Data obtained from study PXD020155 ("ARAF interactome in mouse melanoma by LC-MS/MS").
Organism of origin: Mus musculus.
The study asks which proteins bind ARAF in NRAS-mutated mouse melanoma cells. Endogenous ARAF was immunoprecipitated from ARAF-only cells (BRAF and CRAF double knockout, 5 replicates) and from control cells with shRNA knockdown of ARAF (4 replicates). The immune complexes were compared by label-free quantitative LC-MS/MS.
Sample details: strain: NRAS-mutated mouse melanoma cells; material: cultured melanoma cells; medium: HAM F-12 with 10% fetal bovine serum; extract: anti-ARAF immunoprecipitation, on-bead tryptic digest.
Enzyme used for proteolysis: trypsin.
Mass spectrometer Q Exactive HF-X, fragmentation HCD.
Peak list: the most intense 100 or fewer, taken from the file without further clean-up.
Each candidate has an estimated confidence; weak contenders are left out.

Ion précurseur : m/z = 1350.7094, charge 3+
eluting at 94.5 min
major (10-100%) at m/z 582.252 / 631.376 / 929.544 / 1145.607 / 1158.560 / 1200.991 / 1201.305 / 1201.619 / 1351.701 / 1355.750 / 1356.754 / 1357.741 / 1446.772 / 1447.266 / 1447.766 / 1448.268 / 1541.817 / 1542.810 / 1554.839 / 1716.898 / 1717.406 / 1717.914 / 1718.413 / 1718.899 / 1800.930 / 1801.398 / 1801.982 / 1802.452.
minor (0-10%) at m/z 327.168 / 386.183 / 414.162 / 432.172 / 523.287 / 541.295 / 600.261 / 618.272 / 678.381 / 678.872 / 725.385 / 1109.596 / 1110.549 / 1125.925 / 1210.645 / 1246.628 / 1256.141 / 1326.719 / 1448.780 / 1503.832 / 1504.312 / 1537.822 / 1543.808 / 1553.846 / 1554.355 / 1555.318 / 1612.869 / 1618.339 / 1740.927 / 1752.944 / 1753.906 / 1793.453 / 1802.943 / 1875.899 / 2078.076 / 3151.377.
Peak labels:
m/z 631.376: y(6)
m/z 929.544: y(9)
m/z 1145.607: y(11)
m/z 1355.750: y(13)
m/z 678.381: y(13)(2+)
m/z 1541.817: y(14)
m/z 1612.869: y(15)
m/z 1740.927: y(16)
m/z 1446.772: y(26)(2+)
m/z 1553.846: y(28)(2+)
m/z 618.272: b(7)
m/z 1158.560: b(12)
m/z 432.172: b(5)-H2O
m/z 600.261: b(7)-H2O
m/z 1246.628: b(24)-NH3(2+)
m/z 1800.930: b(34)-H2O(2+)
m/z 1801.398: b(34)-NH3(2+)
m/z 327.168: int. PTQ
m/z 386.183: int. QAW
m/z 541.295: int. PTQTL
m/z 1356.754: y(13) M+1
m/z 1447.266: y(26)(2+) M+1
m/z 1447.766: y(26)(2+) M+2
m/z 1448.268: y(26)(2+) M+3
m/z 1542.810: y(14) M+1
m/z 1543.808: y(14) M+2
m/z 1554.355: y(28)(2+) M+1
Call: STSSSPAPTQTLPNSITQRLLEQAWPLSEAQVQASVVK
Confidence in the match: 90%
Other candidates: n/a
Mods: none
Molecular formula: C176H289N49O60
Monoisotopic mass: 4049.1069 Da
Share of listed intensity explained: 55%
Backbone bonds with an ion: 10 of 37
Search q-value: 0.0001
Protein match: Treacle protein (Tcof1, O08784)
Residues: 1124-1161
Observed mass: 4049.106 Da